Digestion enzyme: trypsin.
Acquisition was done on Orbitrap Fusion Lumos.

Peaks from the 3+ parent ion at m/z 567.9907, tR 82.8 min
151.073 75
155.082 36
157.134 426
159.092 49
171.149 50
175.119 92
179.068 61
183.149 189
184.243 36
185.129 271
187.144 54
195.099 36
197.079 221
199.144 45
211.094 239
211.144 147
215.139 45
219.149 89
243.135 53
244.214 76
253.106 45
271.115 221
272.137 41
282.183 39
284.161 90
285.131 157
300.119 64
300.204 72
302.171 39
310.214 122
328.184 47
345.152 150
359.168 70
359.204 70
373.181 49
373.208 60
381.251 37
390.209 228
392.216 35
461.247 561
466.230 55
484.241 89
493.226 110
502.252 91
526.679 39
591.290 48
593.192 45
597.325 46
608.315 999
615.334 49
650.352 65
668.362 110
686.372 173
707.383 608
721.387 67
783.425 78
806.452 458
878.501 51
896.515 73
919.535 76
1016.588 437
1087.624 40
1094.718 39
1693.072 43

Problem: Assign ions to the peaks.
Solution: [(157.134, "a2"), (171.149, "VV-CO internal"), (175.119, "y1"), (183.149, "PI-CO internal"), (185.129, "b2"), (187.144, "TL-CO internal"), (199.144, "VV internal"), (211.144, "PI internal"), (215.139, "TL internal"), (243.135, "LE internal"), (272.137, "y2-NH3"), (282.183, "LAP internal"), (284.161, "STL-H2O internal"), (302.171, "STL internal"), (310.214, "PIV internal"), (373.181, "y3-NH3"), (373.208, "STLA internal"), (381.251, "APIV internal"), (390.209, "y3"), (461.247, "y4"), (484.241, "b5-H2O"), (502.252, "b5"), (591.290, "y5-NH3"), (597.325, "b6-H2O"), (608.315, "y5"), (615.334, "b6"), (668.362, "b7-H2O"), (686.372, "b7"), (707.383, "y6"), (783.425, "b8"), (806.452, "y7"), (878.501, "b9-H2O"), (896.515, "b9"), (919.535, "y8"), (1016.588, "y9"), (1087.624, "y10")]

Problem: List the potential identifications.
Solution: ALESTLAPIVVFATNR
Assignment confidence: 0.99

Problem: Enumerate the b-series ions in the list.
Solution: b2, b5, b6, b7, b8 and b9.

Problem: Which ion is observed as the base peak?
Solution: m/z 608.315 corresponds to y5, i.e. the last 5 residues (FATNR), charge 1+.

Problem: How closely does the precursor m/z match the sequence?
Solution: Compared with the calculated m/z (567.9893), the error amounts to +2.4 ppm.